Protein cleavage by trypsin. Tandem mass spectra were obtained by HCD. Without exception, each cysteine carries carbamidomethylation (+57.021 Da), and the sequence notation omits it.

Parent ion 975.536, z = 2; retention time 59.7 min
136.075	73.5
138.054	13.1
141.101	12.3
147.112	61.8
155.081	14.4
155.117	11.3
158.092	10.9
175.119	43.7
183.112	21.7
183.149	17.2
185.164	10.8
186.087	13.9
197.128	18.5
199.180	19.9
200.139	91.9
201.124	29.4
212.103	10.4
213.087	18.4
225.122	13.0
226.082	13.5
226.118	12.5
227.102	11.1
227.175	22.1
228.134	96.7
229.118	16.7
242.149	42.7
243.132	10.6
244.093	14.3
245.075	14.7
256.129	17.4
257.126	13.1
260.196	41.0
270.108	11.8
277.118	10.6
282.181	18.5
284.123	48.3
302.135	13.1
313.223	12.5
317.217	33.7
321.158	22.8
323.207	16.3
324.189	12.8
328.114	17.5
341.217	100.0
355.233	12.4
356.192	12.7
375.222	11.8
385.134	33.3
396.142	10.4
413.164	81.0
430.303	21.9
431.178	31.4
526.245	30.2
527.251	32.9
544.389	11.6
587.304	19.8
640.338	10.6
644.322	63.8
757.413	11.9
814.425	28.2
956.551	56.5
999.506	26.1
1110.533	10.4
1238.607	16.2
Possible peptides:
  NLLLQIQQGQGIGPDDIK (prob. 0.99)
Monoisotopic mass: 1949.0582 Da | Cleavages seen: 10 of 17 | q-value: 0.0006 | Observed mass: 1949.057 Da
Fragment assignments: 147.112 [y1] | 260.196 [y2] | 375.222 [y3] | 587.304 [y5] | 644.322 [y6] | 757.413 [y7] | 814.425 [y8] | 999.506 [y10] | 228.134 [b2] | 341.217 [b3] | 1110.533 [y11-NH3] | 1238.607 [y12-NH3] | 323.207 [b3-H2O] | 324.189 [b3-NH3] | 200.139 [a2] | 313.223 [a3] | 270.108 [int(GPD)] | 328.114 [int(PDD)] | 355.233 [int(LLQ)] | 356.192 [int(GQGI)] | 385.134 [int(GPDD)]